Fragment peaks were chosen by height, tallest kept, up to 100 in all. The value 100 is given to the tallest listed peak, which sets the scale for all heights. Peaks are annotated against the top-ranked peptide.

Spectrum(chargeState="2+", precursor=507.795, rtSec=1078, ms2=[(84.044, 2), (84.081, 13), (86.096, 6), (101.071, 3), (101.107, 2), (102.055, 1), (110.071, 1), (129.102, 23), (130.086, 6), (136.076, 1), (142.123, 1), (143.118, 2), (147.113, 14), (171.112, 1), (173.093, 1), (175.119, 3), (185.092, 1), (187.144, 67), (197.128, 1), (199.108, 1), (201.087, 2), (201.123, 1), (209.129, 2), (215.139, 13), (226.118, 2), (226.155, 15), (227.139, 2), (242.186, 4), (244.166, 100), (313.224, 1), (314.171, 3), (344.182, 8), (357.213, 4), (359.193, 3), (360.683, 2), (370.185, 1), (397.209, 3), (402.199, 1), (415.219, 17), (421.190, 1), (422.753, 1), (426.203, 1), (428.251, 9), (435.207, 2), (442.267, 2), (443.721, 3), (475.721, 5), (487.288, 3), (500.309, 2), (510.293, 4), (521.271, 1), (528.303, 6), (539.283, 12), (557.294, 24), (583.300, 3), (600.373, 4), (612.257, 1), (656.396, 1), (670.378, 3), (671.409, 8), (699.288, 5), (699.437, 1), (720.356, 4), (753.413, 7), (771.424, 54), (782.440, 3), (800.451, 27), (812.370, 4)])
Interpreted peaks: 147.113 -> y1; 244.166 -> y2; 359.193 -> y3; 487.288 -> y4; 600.373 -> y5; 671.409 -> y6; 800.451 -> y7; 215.139 -> b2; 344.182 -> b3; 415.219 -> b4; 528.303 -> b5; 656.396 -> b6; 771.424 -> b7; 129.102 -> y1-18; 130.086 -> y1-17; 226.155 -> y2-18; 227.139 -> y2-17; 782.440 -> y7-18; 197.128 -> b2-18; 397.209 -> b4-18; 510.293 -> b5-18; 753.413 -> b7-18; 187.144 -> a2; 500.309 -> a5; 173.093 -> int(EA-28); 201.087 -> int(EA); 242.186 -> int(LK); 313.224 -> int(ALK); 314.171 -> int(IEA); 357.213 -> int(LKD); 428.251 -> int(ALKD); 442.267 -> int(EALK); 84.044 -> imm E-18; 84.081 -> imm K-17; 86.096 -> imm L/I; 101.107 -> imm K; 102.055 -> imm E
Hits:
- TIEALKDPK: 99%
Mods: none; Formula: C45H79N11O15; Calculated mass: 1013.5757 Da; Observed mass: 1013.575 Da; Order not fixed by the main ion series: T1-I2

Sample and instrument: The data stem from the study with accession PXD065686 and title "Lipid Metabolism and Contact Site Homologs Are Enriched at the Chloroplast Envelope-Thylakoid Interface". The biological material was derived from Lathyrus oleraceus. Conditions of this sample: material: chloroplast membrane fraction; extract: sucrose gradient membrane fraction, in-gel tryptic digest. Proteins were subjected to digestion with trypsin. Instrument of acquisition: Orbitrap Eclipse.